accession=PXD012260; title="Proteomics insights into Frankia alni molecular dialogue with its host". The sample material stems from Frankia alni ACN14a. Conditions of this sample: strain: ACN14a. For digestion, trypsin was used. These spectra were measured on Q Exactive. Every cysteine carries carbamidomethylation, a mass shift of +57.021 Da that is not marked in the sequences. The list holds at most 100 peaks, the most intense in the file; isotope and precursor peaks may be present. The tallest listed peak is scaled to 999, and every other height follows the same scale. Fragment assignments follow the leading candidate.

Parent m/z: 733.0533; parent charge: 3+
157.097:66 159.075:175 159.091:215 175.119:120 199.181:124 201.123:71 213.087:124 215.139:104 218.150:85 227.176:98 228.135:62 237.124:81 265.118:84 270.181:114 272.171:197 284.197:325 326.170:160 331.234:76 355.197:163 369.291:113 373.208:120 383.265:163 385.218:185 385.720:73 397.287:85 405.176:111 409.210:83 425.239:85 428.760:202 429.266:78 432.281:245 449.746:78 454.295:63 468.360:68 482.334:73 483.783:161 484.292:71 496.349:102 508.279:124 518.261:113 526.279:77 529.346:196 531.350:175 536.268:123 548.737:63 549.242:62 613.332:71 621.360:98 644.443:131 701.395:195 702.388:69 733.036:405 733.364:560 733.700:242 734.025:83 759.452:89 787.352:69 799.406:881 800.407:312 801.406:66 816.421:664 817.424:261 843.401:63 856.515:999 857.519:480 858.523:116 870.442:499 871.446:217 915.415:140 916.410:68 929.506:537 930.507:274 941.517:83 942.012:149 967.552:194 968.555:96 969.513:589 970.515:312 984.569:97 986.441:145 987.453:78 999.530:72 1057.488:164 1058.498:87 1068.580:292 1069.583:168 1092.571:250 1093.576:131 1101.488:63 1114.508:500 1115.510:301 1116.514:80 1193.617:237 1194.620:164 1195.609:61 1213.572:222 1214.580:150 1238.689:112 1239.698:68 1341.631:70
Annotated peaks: 218.150: y2, 331.234: y3, 432.281: y4, 531.350: y5, 759.452: y7, 856.515: y8, 428.760: y8(2+), 984.569: y9, 159.075: b2, 787.352: b7, 915.415: b8, 986.441: b9, 1057.488: b10, 1114.508: b11, 1213.572: b12, 1341.631: b13, 201.123: y2-17, 967.552: y9-17, 483.783: y9-18(2+), 228.135: int(AGV), 326.170: int(PDI), 425.239: int(PDIV), 159.091: Imm-W, 429.266: y8(2+) iso1, 857.519: y8 iso1, 858.523: y8 iso2, 916.410: b8 iso1, 968.555: y9-17 iso1, 987.453: b9 iso1, 1058.498: b10 iso1, 1115.510: b11 iso1, 1116.514: b11 iso2, 1214.580: b12 iso1
Interpretation: TGSWFAHQAAGVQPDIVTLAK [99%]
Theoretical neutral mass: 2196.1328 Da; Mass error: +2.4 ppm; Explained intensity: 33%; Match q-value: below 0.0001; Measured neutral mass: 2196.138 Da; Order not shown by the fragments: T1-G2, S3-H7, D15-I16, A20-K21